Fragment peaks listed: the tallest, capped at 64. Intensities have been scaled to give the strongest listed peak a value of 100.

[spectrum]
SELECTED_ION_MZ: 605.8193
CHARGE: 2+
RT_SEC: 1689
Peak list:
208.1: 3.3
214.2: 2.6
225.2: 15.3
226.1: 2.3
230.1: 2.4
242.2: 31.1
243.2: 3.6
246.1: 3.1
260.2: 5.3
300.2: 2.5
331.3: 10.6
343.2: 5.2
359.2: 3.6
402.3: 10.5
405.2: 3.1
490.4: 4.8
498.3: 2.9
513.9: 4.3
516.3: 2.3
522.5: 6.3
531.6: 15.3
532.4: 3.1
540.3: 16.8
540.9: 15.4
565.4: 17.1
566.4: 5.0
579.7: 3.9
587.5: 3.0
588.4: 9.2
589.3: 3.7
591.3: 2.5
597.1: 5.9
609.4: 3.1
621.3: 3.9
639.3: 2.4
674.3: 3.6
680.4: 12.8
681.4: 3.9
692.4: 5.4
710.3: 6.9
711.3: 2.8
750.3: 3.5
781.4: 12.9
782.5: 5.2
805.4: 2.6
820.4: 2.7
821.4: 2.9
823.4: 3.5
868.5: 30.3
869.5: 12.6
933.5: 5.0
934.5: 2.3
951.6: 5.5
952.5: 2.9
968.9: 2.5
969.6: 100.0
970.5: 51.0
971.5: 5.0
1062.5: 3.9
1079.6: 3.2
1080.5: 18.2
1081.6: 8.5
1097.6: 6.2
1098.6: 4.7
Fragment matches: y2 +LQ = 260.2 | y3 +A = 331.3 | y4 +A = 402.3 | y5 +Y = 565.4 | y6 +D = 680.4 | y7 +T = 781.4 | y8 +S = 868.5 | y9 +T = 969.6 | y10 +K = 1097.6 | b3 +IKT = 343.2 | y10-H2O = 1079.6 | y10-NH3 = 1080.5 | y10-H2O^2+ = 540.3 | b2-NH3 = 225.2 | b9-H2O = 933.5 | a2 = 214.2 | b2 or y2-H2O = 242.2 | y5 13C = 566.4 | y6 13C = 681.4 | y7 13C = 782.5 | y8 13C = 869.5 | y9 13C = 970.5 | y10-NH3 13C = 1081.6 | y10 13C = 1098.6
Best match: IKTSTDYAALQ
Match confidence: 0.99
Mods: none; Formula: C53H87N13O19; Share of listed intensity explained: 70%; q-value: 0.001; Residues the ladder does not order: L10-Q11

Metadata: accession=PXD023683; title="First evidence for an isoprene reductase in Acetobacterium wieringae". The sample: organism: enrichment culture (Acetobacterium wieringae and Comamonas sp.); material: cells; medium: H2/bicarbonate minimal medium; treatment: no isoprene; time: 10 days. For digestion, trypsin was used. MS/MS on Orbitrap Fusion Lumos, fragmentation by HCD. Fragment masses are of low resolution, good to about 0.5 m/z.